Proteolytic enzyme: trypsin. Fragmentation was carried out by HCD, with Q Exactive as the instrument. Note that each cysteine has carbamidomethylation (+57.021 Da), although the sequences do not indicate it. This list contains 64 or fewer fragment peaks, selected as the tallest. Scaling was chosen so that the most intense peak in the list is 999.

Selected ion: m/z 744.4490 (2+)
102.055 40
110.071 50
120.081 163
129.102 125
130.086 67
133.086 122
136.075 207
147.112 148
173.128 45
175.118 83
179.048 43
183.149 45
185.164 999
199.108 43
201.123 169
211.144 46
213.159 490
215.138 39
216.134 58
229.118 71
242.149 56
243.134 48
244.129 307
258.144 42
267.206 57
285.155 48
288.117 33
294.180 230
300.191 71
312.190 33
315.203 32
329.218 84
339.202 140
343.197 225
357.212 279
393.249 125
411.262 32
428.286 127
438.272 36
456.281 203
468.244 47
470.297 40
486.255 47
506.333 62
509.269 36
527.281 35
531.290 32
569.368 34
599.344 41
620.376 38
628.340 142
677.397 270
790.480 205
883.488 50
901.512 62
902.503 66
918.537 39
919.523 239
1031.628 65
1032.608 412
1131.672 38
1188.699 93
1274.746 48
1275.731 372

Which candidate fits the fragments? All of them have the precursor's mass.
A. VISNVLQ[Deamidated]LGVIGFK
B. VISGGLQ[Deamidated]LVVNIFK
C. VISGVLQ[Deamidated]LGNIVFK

Answer C: VISGVLQ[Deamidated]LGNIVFK. b and y ions matched to peaks: 7 for A, 9 for B and 17 for C.

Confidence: 99%
Identified fragments:
mz,ion
120.08,imm F
129.10,y1-18
130.09,y1-17
147.11,y1
173.13,int IS-28
185.16,a2
201.12,int IS
213.16,b2
215.14,int LQ[Deamidated]-28
243.13,int LQ[Deamidated]
244.13,int SGV
258.14,int ISG
285.16,int LGN
294.18,y2
300.19,b3
329.22,a4
339.20,b4-18
357.21,b4
393.25,y3
428.29,a5
438.27,b5-18
456.28,b5
506.33,y4
569.37,b6
620.38,y5
677.40,y6
790.48,y7
902.50,y8-17
919.52,y8
1032.61,y9
1131.67,y10
1188.70,y11
1275.73,y12